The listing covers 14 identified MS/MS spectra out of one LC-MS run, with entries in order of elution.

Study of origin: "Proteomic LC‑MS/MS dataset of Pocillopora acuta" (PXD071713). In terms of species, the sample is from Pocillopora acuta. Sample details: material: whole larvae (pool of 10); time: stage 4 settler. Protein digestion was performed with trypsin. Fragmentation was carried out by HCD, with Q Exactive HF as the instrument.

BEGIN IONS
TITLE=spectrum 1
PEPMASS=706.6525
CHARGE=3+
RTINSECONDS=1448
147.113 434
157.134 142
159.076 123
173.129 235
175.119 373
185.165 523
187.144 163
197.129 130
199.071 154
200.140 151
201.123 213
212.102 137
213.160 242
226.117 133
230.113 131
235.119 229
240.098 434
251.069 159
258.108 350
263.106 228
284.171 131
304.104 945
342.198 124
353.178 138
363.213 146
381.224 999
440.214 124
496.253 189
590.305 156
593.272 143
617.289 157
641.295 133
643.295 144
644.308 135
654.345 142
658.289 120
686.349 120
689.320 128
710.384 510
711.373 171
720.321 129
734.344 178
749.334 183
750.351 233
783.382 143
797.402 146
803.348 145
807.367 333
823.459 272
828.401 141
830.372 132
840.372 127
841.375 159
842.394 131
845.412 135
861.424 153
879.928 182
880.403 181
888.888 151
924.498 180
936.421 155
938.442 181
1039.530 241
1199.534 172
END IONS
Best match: EQLSAM(+15.99)DQC(+57.02)DTITIDPHK 99%
Monoisotopic mass: 2116.9405 Da
Observed mass: 2116.936 Da
Order not shown by the fragments: E1-Q2, L3-C9, T13-I14
Peak annotations:
y1 147.113
a2 230.113
b2-H2O 240.098
b2 258.108
y2 284.171
b3-H2O 353.178
y3-H2O 363.213
y3 381.224
b4-H2O 440.214
y4 496.253
b6-H2O 658.289
y6 710.384
y7 823.459
y8 924.498
y9 1039.530

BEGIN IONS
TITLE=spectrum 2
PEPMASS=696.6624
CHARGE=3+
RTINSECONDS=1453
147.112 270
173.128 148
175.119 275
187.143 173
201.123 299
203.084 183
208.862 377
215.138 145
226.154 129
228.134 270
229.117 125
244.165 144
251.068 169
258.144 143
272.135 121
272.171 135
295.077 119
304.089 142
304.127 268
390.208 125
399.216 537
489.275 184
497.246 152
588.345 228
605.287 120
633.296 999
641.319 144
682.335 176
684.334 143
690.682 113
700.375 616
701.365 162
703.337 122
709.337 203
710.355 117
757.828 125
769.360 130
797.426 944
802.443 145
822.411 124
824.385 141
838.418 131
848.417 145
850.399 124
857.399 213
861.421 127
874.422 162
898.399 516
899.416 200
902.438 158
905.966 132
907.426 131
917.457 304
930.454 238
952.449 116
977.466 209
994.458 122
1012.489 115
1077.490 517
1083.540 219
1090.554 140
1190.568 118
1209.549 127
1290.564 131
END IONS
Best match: RDPGATGNEIC(+57.02)DDVVVNTR 99%
Monoisotopic mass: 2086.9702 Da
Observed mass: 2086.965 Da
Order not shown by the fragments: R1-D2, P3-A5, T6-N8, D13-V14, N17-T18
Peak annotations:
y1 175.119
b2 272.135
y3 390.208
y4 489.275
b5 497.246
y5 588.345
b8 769.360
y7 802.443
b9 898.399
y8 917.457
b10-NH3 994.458
y9 1077.490
y10 1190.568

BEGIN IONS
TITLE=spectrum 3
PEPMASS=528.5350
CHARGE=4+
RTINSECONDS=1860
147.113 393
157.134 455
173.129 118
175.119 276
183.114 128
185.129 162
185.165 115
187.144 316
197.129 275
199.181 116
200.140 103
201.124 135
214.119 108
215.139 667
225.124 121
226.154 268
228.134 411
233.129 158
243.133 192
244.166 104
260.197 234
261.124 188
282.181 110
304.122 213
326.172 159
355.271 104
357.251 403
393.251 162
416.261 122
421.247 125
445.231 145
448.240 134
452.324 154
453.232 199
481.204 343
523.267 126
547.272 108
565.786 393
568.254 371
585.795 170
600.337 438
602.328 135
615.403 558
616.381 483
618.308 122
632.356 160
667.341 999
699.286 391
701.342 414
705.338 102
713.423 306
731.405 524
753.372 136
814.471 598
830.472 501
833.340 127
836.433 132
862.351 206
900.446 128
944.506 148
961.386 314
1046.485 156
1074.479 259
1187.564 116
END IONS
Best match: KLLPYYPYRDDGEQILK 90%
Monoisotopic mass: 2110.1099 Da
Observed mass: 2110.111 Da
Order not shown by the fragments: K1-L3, P7-Q14
Peak annotations:
y1 147.113
y3^2+ 187.144
y2 260.197
b3 355.271
y11^3+ 445.231
b4 452.324
y11^2+ 667.341
Probable second peptide in the scan: LNVDSIIQR (2+), giving y1 175.119, b2 228.134, y3 416.261, y5 616.381, y6 731.405, y7 830.472

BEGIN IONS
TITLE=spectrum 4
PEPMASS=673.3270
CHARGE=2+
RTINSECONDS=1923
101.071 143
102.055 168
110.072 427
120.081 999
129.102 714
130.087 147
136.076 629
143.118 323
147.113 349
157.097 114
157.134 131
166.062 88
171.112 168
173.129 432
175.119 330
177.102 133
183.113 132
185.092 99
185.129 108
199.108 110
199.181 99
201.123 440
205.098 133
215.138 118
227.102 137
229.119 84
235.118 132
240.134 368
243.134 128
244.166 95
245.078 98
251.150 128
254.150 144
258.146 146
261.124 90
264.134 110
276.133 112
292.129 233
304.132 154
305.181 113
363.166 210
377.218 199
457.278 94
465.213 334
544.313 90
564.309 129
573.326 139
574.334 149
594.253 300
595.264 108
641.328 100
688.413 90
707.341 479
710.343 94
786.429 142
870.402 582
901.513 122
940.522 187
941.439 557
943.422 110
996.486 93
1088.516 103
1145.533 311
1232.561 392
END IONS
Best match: ISGFAYLEC(+57.02)SAK 99%
Monoisotopic mass: 1344.6384 Da
Observed mass: 1344.639 Da
Order not shown by the fragments: S10-A11
Peak annotations:
imm(E) 102.055
imm(F) 120.081
y1-H2O 129.102
y1-NH3 130.087
imm(Y) 136.076
y1 147.113
a2 173.129
int GF-CO 177.102
b2-H2O 183.113
b2 201.123
int GF 205.098
int LE-CO 215.138
b3-H2O 240.134
int LE 243.134
b3 258.146
int GFA 276.133
int SGF 292.129
y3 305.181
int SGFA 363.166
y4 465.213
y5 594.253
y6 707.341
y7 870.402
y8 941.439
y9 1088.516
y10 1145.533
y11 1232.561

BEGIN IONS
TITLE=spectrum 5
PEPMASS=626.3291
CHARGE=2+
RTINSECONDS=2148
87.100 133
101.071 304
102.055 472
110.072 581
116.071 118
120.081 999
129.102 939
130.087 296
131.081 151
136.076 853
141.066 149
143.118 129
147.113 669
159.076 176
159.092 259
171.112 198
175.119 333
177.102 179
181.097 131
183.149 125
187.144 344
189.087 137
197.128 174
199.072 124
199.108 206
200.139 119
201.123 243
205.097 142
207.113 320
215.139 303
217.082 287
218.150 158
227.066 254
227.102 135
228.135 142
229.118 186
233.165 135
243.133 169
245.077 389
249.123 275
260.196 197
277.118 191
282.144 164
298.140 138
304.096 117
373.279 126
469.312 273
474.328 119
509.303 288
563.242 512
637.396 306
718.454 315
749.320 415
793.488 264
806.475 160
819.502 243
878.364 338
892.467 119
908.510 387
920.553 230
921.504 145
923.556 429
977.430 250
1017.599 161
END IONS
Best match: EDVDGVYTLLK 99%
Monoisotopic mass: 1250.6394 Da
Observed mass: 1250.644 Da
Order not shown by the fragments: E1-D2, G5-V6
Peak annotations:
a1 102.055
y1-H2O 129.102
y1-NH3 130.087
imm(Y) 136.076
y1 147.113
a2 217.082
b2-H2O 227.066
b2 245.077
y2 260.196
y3 373.279
y4 474.328
y5 637.396
y6-H2O 718.454
y7 793.488
y8 908.510
Probable second peptide in the scan: EFVEWPC(+57.02)MR (2+), giving y1 175.119, b2 277.118, y4 563.242, y5 749.320, y6 878.364, y7 977.430

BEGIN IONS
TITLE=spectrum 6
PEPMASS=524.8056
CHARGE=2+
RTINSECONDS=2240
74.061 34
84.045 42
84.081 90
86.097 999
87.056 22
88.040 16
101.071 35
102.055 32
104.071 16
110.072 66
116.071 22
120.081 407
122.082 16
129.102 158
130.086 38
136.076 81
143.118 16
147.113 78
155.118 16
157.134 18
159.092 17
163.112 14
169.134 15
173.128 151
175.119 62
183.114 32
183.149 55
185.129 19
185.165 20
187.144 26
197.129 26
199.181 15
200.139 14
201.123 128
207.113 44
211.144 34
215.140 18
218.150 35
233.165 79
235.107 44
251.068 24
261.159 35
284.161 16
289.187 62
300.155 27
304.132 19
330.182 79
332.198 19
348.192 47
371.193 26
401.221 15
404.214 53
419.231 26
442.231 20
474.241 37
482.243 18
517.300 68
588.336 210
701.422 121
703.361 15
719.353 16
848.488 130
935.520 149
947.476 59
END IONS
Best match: ISFLALDAAK 99%
Monoisotopic mass: 1047.5964 Da
Observed mass: 1047.597 Da
Order not shown by the fragments: none
Peak annotations:
imm(K-NH3) 84.081
imm(L/I) 86.097
imm(D) 88.040
imm(F) 120.081
y1-H2O 129.102
y1-NH3 130.086
y1 147.113
int LA-CO 157.134
a2 173.128
b2-H2O 183.114
int LA 185.129
y2-H2O 200.139
b2 201.123
int SF-CO 207.113
y2 218.150
int FL-CO 233.165
int SF 235.107
int FL 261.159
y3 289.187
int ALD 300.155
b3-H2O 330.182
int FLA 332.198
b3 348.192
int ALDA 371.193
y4 404.214
int SFLA 419.231
y5 517.300
y6 588.336
y7 701.422
y8 848.488
y9 935.520

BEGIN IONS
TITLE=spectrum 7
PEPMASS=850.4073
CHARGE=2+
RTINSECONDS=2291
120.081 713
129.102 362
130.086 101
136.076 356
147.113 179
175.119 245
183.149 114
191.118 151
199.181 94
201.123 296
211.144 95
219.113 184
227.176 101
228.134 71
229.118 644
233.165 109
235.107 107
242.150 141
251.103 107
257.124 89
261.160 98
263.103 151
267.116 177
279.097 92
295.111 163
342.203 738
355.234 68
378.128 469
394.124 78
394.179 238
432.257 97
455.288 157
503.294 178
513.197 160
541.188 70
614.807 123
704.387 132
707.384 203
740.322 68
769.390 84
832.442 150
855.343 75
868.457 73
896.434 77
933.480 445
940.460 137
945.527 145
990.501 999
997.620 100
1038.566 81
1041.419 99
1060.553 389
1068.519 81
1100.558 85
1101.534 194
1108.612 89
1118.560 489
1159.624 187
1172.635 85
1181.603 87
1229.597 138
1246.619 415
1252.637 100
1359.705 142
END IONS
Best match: FDDYVDLQSDELLK 99%
Monoisotopic mass: 1698.7988 Da
Observed mass: 1698.800 Da
Order not shown by the fragments: F1-D2, S9-L13
Peak annotations:
imm(F) 120.081
y1-H2O 129.102
y1-NH3 130.086
imm(Y) 136.076
y1 147.113
a2 235.107
b2 263.103
b3 378.128
int DDY 394.124
a4 513.197
b4 541.188
y6 704.387
y7 832.442
y8 945.527
y9 1060.553
y10 1159.624
Probable second peptide in the scan: DILLQQGPEGFASAVR (2+), giving y1 175.119, b2 229.118, b3 342.203, y4 432.257, b4 455.288, y5 503.294, y7 707.384, y9 933.480, y10 990.501, y11 1118.560, y12 1246.619, y13 1359.705

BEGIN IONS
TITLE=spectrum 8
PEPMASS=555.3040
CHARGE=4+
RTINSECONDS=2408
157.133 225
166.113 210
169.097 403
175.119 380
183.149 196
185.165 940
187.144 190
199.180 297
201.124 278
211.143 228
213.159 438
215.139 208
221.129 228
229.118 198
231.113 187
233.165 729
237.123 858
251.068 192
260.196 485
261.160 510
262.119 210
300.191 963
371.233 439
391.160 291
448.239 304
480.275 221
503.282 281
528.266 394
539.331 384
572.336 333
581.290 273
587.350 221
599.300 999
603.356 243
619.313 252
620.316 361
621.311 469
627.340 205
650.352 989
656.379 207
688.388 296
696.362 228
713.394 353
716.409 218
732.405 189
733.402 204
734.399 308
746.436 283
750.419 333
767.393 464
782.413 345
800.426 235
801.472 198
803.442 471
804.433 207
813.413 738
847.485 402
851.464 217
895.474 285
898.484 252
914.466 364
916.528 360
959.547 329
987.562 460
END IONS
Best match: RLTIDGGSAGGFVALSALTFHK 90%
Monoisotopic mass: 2217.1906 Da
Observed mass: 2217.187 Da
Order not shown by the fragments: R1-G6, A9-V13, A17-K22
Peak annotations:
b6 656.379
b7-NH3 696.362
b7 713.394
y6 716.409
b8-H2O 782.413
b8 800.426
y7 803.442
y8 916.528
y9 987.562

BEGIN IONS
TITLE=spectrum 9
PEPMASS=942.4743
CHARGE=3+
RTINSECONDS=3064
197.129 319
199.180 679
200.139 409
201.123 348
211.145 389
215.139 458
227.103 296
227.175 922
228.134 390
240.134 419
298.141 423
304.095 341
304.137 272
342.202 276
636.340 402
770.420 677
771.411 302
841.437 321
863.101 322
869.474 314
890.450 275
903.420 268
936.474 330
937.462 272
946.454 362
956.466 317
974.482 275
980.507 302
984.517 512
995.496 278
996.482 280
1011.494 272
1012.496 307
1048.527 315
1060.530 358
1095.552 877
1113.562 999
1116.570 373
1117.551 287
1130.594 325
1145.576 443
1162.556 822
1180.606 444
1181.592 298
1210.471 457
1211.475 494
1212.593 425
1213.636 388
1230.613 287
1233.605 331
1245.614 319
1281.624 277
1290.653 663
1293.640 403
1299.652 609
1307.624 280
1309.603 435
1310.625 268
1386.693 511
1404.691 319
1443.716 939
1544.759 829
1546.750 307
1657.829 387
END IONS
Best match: (-17.03)-QKPEAVAEC(+57.02)VVDLIKDESTEAGQVVK 90%
Monoisotopic mass: 2824.4164 Da
Observed mass: 2824.401 Da
Order not shown by the fragments: Q1-K2, P3-E4, A5-V6, A7-E8, C9-D12, D16-T19, E20-K26
Peak annotations:
b2 240.134
int PEA 298.141
int DLI 342.202
b6 636.340
precursor-H2O^3+ 936.474
y18^2+ 995.496
b19^2+ 1048.527
y20^2+ 1095.552
y11 1162.556
y22^2+ 1180.606
b24-H2O^2+ 1281.624
y12 1290.653
y24^2+ 1293.640
b12 1309.603
y13-NH3 1386.693
b13-H2O 1404.691

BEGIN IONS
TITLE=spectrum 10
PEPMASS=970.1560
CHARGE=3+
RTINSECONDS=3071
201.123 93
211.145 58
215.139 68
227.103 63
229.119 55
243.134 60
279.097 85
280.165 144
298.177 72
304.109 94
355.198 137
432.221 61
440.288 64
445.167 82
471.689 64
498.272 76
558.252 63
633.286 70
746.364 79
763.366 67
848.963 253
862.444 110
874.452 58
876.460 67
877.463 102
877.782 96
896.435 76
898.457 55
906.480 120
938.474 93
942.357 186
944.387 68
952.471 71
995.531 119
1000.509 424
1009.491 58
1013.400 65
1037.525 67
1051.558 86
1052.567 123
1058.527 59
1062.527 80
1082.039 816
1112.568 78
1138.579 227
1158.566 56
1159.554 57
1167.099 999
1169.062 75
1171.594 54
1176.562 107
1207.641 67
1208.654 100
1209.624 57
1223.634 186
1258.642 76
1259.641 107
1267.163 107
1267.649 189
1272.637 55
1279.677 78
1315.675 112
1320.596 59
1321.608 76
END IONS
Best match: YDPSIGIYGMDFYVVLGRPGFSVAER 90%
Monoisotopic mass: 2907.4266 Da
Observed mass: 2907.446 Da
Order not shown by the fragments: Y1-D2, G9-M10, F12-R18, P19-R26
Peak annotations:
int SI 201.123
b2 279.097
int PSI-H2O 280.165
int PSI 298.177
int PSIG 355.198
b4-H2O 445.167
b5-H2O 558.252
b6 633.286
b7 746.364
y15^2+ 848.963
y8 862.444
y16^2+ 906.480
y18^2+ 1000.509
y10-NH3 1058.527
y19^2+ 1082.039
y20^2+ 1138.579
y21-NH3^2+ 1158.566
y21^2+ 1167.099
y22^2+ 1223.634
y23^2+ 1267.163
y24^2+ 1315.675

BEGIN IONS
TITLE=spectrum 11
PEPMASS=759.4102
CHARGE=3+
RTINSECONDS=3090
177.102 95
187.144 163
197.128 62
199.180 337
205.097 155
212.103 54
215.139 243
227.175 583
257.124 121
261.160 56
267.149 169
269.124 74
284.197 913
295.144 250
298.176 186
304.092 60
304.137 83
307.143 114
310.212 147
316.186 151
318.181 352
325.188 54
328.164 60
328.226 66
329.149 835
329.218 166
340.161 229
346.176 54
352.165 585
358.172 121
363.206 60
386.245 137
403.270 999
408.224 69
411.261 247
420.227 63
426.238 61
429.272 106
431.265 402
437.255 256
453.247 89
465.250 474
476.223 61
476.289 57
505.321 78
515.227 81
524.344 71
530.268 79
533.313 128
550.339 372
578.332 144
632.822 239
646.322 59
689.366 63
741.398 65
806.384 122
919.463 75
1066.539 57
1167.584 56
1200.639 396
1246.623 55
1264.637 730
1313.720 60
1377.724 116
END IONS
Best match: AGQTITLTIIPTFIFEHM(+15.99)VK 90%
Monoisotopic mass: 2275.2286 Da
Observed mass: 2275.209 Da
Order not shown by the fragments: A1-Q3, I5-I9, F15-E16, H17-K20
Peak annotations:
b3 257.124
y3-CH4SO 329.218
b4-H2O 340.161
b4 358.172
b5-H2O 453.247
y4 530.268
y10^2+ 632.822
y11^2+ 689.366
y6 806.384
y7 919.463
y8 1066.539
y9 1167.584
y10-CH4SO 1200.639
y10-H2O 1246.623
y10 1264.637
y11-CH4SO 1313.720
y11 1377.724

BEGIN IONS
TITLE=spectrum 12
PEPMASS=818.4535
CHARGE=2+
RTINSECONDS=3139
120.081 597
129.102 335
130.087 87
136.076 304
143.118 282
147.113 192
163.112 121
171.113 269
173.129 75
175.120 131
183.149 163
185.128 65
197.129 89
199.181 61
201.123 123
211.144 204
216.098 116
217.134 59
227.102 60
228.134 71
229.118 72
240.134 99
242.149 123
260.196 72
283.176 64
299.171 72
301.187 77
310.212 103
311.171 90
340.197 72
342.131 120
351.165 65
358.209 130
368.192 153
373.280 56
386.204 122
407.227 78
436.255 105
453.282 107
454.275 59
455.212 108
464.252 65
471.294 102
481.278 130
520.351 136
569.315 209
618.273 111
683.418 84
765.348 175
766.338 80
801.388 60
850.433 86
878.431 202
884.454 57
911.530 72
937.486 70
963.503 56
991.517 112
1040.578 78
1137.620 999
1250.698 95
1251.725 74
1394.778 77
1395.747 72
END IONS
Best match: GLAGSLPEDLYFLIK 99%
Monoisotopic mass: 1634.8920 Da
Observed mass: 1634.892 Da
Order not shown by the fragments: G1-L2, D9-L10
Peak annotations:
imm(F) 120.081
y1-H2O 129.102
y1-NH3 130.087
imm(Y) 136.076
a2 143.118
y1 147.113
b2 171.113
int SL-CO 173.129
int LP-CO 183.149
int LA 185.128
int SL 201.123
int LP 211.144
int AGS 216.098
int PE 227.102
int DL 229.118
b3 242.149
y2 260.196
b4 299.171
int PED 342.131
a5 358.209
b5-H2O 368.192
y3 373.280
b5 386.204
int LPED 455.212
b6-H2O 481.278
y4 520.351
y9^2+ 569.315
int PEDLY 618.273
y5 683.418
int PEDLYF 765.348
y7 911.530
y8 1040.578
y9 1137.620
y10 1250.698

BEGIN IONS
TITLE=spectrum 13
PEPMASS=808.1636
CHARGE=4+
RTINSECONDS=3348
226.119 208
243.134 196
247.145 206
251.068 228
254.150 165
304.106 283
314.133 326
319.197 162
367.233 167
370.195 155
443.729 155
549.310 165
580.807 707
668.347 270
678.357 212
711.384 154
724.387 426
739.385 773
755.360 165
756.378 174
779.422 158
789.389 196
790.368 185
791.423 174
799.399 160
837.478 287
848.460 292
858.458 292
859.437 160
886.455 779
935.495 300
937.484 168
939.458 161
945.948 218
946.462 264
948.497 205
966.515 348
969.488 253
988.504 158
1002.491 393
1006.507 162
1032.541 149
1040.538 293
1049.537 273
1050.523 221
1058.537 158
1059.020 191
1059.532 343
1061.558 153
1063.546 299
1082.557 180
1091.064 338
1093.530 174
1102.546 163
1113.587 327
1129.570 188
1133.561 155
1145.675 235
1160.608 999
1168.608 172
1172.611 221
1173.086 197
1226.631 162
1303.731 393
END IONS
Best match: SGRPQAAAFYTGQVGFHDLLFEIYELTAK 90%
Monoisotopic mass: 3228.6244 Da
Observed mass: 3228.625 Da
Order not shown by the fragments: S1-A7, G12-D18, Y24-L26, T27-K29
Peak annotations:
y3 319.197
b8^2+ 370.195
b9^2+ 443.729
b7 668.347
y6 724.387
b8 739.385
y7 837.478
a9 858.458
b9 886.455
b18^2+ 945.948
y8-H2O 948.497
y8 966.515
b19^2+ 1002.491
y18^2+ 1040.538
b20-NH3^2+ 1050.523
b20^2+ 1059.020
y19-NH3^2+ 1082.557
y19^2+ 1091.064
y9 1113.587
y20^2+ 1172.611

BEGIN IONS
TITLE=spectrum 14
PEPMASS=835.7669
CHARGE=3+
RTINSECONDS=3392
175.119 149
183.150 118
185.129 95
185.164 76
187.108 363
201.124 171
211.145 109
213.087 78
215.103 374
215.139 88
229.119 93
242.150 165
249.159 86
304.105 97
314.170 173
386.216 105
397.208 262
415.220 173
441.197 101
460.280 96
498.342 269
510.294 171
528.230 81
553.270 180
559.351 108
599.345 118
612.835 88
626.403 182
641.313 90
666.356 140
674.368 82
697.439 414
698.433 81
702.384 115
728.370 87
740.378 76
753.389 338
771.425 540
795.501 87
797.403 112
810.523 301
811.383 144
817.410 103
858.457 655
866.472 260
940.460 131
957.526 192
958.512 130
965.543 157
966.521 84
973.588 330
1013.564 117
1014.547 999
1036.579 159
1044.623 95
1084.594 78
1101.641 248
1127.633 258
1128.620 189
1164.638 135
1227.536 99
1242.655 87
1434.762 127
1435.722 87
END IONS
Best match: DVVTLAETELGSYLGVSPDVEIAK 99%
Monoisotopic mass: 2504.2898 Da
Observed mass: 2504.279 Da
Order not shown by the fragments: D1-V2, L5-A6, E7-L10, G11-Y13, E21-K24
Peak annotations:
int LA 185.129
a2 187.108
y2-NH3 201.124
int PD 213.087
b2 215.103
int TL 215.139
int VE 229.119
b3 314.170
y7^2+ 386.216
b4-H2O 397.208
b4 415.220
int PDVE 441.197
y4 460.280
b5-H2O 510.294
y5 559.351
b6 599.345
y6 674.368
y7 771.425
y8 858.457
b9-H2O 940.460
y9 957.526
y10 1014.547
y11 1127.633
y14 1434.762